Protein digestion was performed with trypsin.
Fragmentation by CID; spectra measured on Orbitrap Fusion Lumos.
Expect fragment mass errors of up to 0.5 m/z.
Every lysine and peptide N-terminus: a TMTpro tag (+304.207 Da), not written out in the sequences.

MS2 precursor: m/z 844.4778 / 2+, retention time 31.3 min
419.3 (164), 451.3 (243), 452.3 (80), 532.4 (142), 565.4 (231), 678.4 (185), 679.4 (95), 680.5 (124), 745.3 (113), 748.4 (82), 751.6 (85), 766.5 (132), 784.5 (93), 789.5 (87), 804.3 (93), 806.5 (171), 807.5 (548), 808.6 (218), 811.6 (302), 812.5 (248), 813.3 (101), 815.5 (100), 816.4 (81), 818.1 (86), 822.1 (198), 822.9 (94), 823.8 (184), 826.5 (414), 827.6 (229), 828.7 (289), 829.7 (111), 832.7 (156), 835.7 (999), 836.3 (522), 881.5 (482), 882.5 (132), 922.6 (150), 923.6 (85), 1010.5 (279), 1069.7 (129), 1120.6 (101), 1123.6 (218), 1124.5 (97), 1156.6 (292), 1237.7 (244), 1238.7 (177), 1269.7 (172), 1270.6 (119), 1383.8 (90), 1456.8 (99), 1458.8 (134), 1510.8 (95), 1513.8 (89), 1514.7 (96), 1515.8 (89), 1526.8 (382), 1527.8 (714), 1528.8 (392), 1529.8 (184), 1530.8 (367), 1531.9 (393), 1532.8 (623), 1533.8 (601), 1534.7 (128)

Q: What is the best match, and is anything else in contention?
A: NLSFDEINK (prob. 99%)

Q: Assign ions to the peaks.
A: 451.3 = y1+ | 565.4 = y2+ | 678.4 = y3+ | 807.5 = y4+ | 922.6 = y5+ | 1069.7 = y6+ | 1156.6 = y7+ | 1269.7 = y8+ | 419.3 = b1+ | 532.4 = b2+ | 766.5 = b4+ | 881.5 = b5+ | 1010.5 = b6+ | 1123.6 = b7+ | 1237.7 = b8+ | 789.5 = y4-H2O+ | 748.4 = b4-H2O+ | 835.7 = parent-H2O++ | 836.3 = parent-NH3++ | 452.3 = y1+ iso1 | 679.4 = y3+ iso1 | 808.6 = y4+ iso1 | 882.5 = b5+ iso1 | 923.6 = y5+ iso1 | 1124.5 = b7+ iso1 | 1238.7 = b8+ iso1 | 1270.6 = y8+ iso1

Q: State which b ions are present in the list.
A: b1, b2, b4, b5, b6, b7 and b8.

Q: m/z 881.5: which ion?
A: For m/z 881.5, the assignment is b5+: the first 5 residues (NLSFD), charge 1+.